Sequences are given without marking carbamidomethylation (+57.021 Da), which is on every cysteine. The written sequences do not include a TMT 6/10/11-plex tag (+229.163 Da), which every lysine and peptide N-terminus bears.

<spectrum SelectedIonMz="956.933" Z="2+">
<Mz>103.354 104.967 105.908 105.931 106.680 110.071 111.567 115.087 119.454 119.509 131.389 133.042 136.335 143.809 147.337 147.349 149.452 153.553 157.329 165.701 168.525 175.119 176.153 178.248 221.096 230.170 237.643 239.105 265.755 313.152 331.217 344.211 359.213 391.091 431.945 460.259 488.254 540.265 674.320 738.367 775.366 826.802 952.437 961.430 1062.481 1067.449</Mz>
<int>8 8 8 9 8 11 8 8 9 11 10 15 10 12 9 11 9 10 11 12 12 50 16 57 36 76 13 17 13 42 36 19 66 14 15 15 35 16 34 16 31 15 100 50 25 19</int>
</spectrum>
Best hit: EEGETADTVGCCSLR [99%]
Modified residues: only the fixed ones | Formula: C72[13C]4H126N21[15N]O31S2 | Monoisotopic mass: 1911.8505 Da | Share of listed intensity explained: 53% | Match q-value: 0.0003 | Species: Homo sapiens | Order taken from the database: G3-E4, V9-L14
Assigned peaks: 175.119: y1, 952.437: y8, 1067.449: y9, 359.213: b1, 488.254: b2, 674.320: b4, 775.366: b5, 961.430: b7, 1062.481: b8, 331.217: a1, 460.259: a2, 133.042: imm. C(cam), 230.170: intact tag

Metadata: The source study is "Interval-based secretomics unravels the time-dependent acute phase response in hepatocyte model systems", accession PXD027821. The origin of the sample is Homo sapiens. Sample conditions: material: secretome (cell culture supernatant). Enzymatic digestion was performed using trypsin. Tandem mass spectra were obtained on Q Exactive.